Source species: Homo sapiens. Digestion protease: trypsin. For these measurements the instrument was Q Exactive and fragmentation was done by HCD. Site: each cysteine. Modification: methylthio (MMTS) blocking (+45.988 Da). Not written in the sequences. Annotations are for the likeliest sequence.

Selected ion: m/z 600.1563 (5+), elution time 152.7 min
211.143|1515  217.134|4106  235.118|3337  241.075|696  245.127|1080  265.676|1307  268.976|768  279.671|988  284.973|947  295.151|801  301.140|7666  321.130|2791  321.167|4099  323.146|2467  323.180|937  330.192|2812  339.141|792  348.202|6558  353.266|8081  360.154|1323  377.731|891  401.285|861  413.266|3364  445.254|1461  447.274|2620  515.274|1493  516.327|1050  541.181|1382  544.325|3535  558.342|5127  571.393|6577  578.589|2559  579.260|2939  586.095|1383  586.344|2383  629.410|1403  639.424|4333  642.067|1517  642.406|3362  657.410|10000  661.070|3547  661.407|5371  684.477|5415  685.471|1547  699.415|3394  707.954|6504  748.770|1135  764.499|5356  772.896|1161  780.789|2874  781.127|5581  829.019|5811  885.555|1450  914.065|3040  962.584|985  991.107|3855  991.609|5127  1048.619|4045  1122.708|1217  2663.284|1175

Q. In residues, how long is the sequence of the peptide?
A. It contains 27 residues.

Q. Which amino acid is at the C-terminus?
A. It is arginine (R).

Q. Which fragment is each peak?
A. 401.285 = y(3) | 571.393 = y(5) | 684.477 = y(6) | 639.424 = y(11)^2+ | 707.954 = y(12)^2+ | 764.499 = y(13)^2+ | 829.019 = y(14)^2+ | 885.555 = y(15)^2+ | 914.065 = y(16)^2+ | 962.584 = y(17)^2+ | 642.067 = y(17)^3+ | 991.107 = y(18)^2+ | 661.070 = y(18)^3+ | 1048.619 = y(19)^2+ | 699.415 = y(19)^3+ | 780.789 = y(21)^3+ | 211.143 = b(2) | 348.202 = b(3) | 445.254 = b(4) | 558.342 = b(5) | 279.671 = b(5)^2+ | 657.410 = b(6) | 377.731 = b(7)^2+ | 330.192 = b(3)-18 | 629.410 = a(6) | 217.134 = internal PF-28 | 235.118 = internal PH | 245.127 = internal PF | 360.154 = internal PFD | 447.274 = internal HPLV | 544.325 = internal PHPLV | 642.406 = y(17)^3+ iso1 | 661.407 = y(18)^3+ iso1 | 781.127 = y(21)^3+ iso1 | 991.609 = y(18)^2+ iso1

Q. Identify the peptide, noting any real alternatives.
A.
- IPHPLVPFDGPGLELHRPNLLLGLIIR: near certain, 99%

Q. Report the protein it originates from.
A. PHD finger protein 3 (PHF3, Q92576), residues 1322 to 1348.

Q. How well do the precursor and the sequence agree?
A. m/z calculated: 600.1570. Resulting error: -1.2 ppm.

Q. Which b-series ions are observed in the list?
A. b2, b3, b4, b5, b6 and b7.